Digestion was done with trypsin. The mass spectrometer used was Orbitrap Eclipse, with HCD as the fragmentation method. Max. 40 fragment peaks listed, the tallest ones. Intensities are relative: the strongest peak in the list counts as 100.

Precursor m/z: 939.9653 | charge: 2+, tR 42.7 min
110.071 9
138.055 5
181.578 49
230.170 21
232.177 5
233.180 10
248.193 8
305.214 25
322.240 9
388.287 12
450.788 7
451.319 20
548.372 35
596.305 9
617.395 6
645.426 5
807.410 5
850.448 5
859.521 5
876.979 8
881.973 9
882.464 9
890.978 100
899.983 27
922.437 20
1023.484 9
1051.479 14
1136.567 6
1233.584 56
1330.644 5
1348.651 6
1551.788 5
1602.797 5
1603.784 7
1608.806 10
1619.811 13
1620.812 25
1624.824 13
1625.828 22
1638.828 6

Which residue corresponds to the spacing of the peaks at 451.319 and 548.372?
For a gap of 97.053, the match is proline (P), with residue mass 97.053.

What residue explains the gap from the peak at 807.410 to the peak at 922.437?
That is a gap of 115.027, so it matches aspartate (D) (residue mass 115.027).

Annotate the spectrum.
451.319 y1 | 548.372 y2 | 807.410 b4 | 922.437 b5 | 1051.479 b6 | 617.395 y3-H3PO4 | 859.521 y5-H3PO4 | 1233.584 b8-H3PO4 | 1330.644 b9-H3PO4 | 1023.484 a6 | 890.978 precursor-H3PO4^2 | 305.214 cleaved tag

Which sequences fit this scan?
[+304.2071]-C[+57.0215]GERDELS[+79.9663]PK[+304.2071] (confidence 99%)

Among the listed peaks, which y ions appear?
y1 and y2.

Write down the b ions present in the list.
b4, b5 and b6.

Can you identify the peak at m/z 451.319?
m/z 451.319 corresponds to y1, i.e. the last residue (K), charge 1+.

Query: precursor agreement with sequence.
The error is -2.3 ppm, given a calculated m/z of 939.9675.